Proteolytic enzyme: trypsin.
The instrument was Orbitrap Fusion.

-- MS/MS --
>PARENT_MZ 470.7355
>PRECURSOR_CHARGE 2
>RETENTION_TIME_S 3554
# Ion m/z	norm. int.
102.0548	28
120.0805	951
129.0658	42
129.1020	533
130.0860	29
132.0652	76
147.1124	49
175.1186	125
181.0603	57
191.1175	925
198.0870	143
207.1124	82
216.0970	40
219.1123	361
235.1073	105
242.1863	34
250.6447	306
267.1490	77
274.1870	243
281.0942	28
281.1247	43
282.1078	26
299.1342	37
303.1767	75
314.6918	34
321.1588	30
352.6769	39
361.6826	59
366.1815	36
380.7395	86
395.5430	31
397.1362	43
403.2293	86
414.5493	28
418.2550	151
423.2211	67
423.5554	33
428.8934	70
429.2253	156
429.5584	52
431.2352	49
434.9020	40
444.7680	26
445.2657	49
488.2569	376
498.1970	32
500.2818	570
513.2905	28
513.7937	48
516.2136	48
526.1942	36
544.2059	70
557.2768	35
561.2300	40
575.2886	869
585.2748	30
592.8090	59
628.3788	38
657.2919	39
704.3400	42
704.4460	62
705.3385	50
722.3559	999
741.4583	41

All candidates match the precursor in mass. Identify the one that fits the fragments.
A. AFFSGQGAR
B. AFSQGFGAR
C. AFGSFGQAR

A, AFFSGQGAR. Per candidate, the matched b and y ions number 9 for A, 5 for B and 5 for C.

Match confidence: 0.99
Assigned peaks:
mz,ion
722.36,y7
120.08,immonium F
191.12,a2
575.29,y6
488.26,y5
219.11,b2
175.12,y1
235.11,FS internal
207.11,FS-CO internal
303.18,y3
361.68,y7++
431.24,y4
129.07,GA internal
704.34,y7-H2O
352.68,y7-H2O++
366.18,b3
557.28,y6-H2O